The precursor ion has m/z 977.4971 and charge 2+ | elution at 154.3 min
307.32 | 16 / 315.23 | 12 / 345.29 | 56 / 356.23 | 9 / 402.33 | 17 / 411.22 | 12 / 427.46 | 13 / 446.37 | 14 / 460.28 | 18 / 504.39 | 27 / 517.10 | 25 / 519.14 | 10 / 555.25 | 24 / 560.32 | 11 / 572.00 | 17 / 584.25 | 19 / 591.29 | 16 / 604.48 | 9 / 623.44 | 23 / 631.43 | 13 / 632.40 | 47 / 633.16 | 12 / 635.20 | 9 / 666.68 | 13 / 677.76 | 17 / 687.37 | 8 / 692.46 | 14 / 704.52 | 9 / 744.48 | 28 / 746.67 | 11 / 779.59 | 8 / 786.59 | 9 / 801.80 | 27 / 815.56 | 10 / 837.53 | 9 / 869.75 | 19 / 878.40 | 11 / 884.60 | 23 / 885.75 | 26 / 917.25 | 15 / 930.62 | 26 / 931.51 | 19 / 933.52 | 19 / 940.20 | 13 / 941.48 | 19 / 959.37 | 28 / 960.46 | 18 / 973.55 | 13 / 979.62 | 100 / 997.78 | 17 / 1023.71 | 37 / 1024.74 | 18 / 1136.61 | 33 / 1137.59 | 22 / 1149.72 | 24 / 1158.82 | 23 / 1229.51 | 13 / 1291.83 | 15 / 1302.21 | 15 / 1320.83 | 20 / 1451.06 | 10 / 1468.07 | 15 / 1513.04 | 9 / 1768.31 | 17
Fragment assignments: 504.39 (b5+) | 591.29 (b6+) | 635.20 (y5+) | 687.37 (b7-H2O+) | 692.46 (y6+) | 884.60 (y16++) | 1023.71 (y9+) | 1024.74 (y9+ iso1) | 1136.61 (y10+) | 1137.59 (y10+ iso1) | 1149.72 (b11+) | 1451.06 (y13+)
Rank 1: SVPGYSNIISMIGM(ox)LAER (prob. 0.98)
Modifications: oxidation on M14 | Chemical formula: C84H140N22O27S2 | Theoretical neutral mass: 1952.9700 Da | Backbone bonds with an ion: 8 of 17 | From protein: Carboxy-S-adenosyl-L-methionine synthase (cmoA, Q8XCH6) | Organism: Escherichia coli | Measured neutral mass: 1952.980 Da | Order taken from the database: S1-V2, P3-Y5, N7-I8, S10-M11, M14-R18

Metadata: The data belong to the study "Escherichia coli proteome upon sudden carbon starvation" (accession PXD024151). Organism: Escherichia coli. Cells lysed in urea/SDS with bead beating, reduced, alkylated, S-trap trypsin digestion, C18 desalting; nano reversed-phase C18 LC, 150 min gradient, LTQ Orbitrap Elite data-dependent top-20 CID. Sample conditions: material: cells. Proteins were proteolysed with trypsin. Acquired on LTQ Orbitrap Elite with CID. Expect fragment mass errors of up to 0.5 m/z.